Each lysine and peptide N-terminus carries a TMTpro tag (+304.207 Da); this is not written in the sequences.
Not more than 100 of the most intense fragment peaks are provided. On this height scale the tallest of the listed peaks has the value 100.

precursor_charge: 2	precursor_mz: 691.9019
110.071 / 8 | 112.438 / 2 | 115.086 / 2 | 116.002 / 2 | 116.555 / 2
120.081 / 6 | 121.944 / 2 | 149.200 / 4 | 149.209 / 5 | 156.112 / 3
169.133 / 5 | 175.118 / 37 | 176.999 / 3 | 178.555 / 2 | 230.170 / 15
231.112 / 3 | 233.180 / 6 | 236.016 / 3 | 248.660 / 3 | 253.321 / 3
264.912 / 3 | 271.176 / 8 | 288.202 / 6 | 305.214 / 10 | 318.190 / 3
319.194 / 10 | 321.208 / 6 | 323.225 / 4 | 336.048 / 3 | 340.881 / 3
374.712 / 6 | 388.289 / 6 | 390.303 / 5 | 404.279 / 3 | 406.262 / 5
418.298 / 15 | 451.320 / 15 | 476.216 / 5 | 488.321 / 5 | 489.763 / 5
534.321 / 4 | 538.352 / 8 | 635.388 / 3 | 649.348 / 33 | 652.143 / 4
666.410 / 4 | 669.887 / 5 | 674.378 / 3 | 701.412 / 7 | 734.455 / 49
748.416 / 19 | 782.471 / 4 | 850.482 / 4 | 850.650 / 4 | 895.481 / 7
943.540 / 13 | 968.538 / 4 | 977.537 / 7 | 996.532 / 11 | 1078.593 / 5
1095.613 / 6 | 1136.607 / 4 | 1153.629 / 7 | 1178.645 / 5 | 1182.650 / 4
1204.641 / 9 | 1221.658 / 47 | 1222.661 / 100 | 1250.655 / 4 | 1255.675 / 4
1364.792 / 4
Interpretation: TQDVFTVIR
Confidence in the match: near certain, 99%
Modified residues: only the fixed ones
Chemical formula: C56[13C]7H104N14[15N]2O18
Calculated monoisotopic mass: 1381.7890 Da
Protein match: Glutamyl aminopeptidase (Enpep, P16406)
Residues: 838-846
Species: Mus musculus
Observed mass: 1381.789 Da
Order not fixed by the main ion series: none
Explained peaks:
120.08	Imm-F
175.12	y1
271.18	y2-NH3
288.20	y2
305.21	whole tag
406.26	b1
488.32	y4
534.32	b2
635.39	y5
649.35	b3
734.46	y6
748.42	b4
895.48	b5
968.54	a6
977.54	y8
996.53	b6

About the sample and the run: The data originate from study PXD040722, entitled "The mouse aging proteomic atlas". Origin (species): Mus musculus. Sample conditions: strain: C57BL/6J; genotype: wild type; mixed in run: ages 6, 15, 24 and 30 months. The protein sample was treated with trypsin for digestion. The data come from Orbitrap Fusion Lumos.